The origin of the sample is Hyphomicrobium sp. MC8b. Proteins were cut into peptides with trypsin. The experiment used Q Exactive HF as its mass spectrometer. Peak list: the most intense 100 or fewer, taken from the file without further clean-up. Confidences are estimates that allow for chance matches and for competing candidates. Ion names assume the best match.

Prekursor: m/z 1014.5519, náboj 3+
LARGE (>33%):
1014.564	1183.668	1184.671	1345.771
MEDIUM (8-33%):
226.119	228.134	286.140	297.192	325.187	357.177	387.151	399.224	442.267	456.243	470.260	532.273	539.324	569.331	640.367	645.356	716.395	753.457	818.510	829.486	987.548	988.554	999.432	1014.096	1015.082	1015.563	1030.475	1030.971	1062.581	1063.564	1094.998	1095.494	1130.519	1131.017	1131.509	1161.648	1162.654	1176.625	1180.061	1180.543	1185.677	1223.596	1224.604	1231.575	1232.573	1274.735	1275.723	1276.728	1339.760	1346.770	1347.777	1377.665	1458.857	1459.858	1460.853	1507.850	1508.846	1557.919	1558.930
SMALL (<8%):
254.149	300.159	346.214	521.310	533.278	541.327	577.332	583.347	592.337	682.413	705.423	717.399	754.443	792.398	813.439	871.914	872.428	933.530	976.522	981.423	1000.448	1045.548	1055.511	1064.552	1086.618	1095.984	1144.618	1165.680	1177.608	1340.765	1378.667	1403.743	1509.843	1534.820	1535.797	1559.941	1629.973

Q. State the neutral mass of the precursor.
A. 3040.634 Da, found by subtracting 1.00728 from the m/z and multiplying the difference by 3.

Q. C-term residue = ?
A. Lysine, K.

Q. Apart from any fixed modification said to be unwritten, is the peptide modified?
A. No.

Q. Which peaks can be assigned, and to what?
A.
| m/z | ion |
|---|---|
| 346.214 | y4 |
| 532.273 | y6 |
| 645.356 | y7 |
| 716.395 | y8 |
| 829.486 | y9 |
| 987.548 | y11 |
| 1086.618 | y12 |
| 1183.668 | y13 |
| 592.337 | y13++ |
| 1339.760 | y15 |
| 1507.850 | y17 |
| 813.439 | b8 |
| 976.522 | b9 |
| 1176.625 | b11 |
| 1403.743 | b13 |
| 1534.820 | b14 |
| 1045.548 | b10-H2O |
| 226.119 | internal PAG |
| 228.134 | internal AGV |
| 254.149 | internal GVP |
| 325.187 | internal PAGV |
| 521.310 | internal PAGVPV |
| 533.278 | y6 13C |
| 717.399 | y8 13C |
| 988.554 | y11 13C |
| 1184.671 | y13 13C |
| 1185.677 | y13 13C2 |
| 1340.765 | y15 13C |
| 1508.846 | y17 13C |
| 1509.843 | y17 13C2 |

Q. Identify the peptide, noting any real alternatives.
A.
1) ALKGQDSLYSIVQMPAGVPVGTLAIGEAGAK	near certain

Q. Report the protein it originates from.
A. N5-carboxyaminoimidazole ribonucleotide mutase (purE, A0A1I7MV96, Hyphomicrobium facile), residues 95 to 125 (other genes whose proteins hold it: 1).

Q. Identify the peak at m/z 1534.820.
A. Assignment for m/z 1534.820: b14, i.e. the first 14 residues (ALKGQDSLYSIVQM), charge 1+.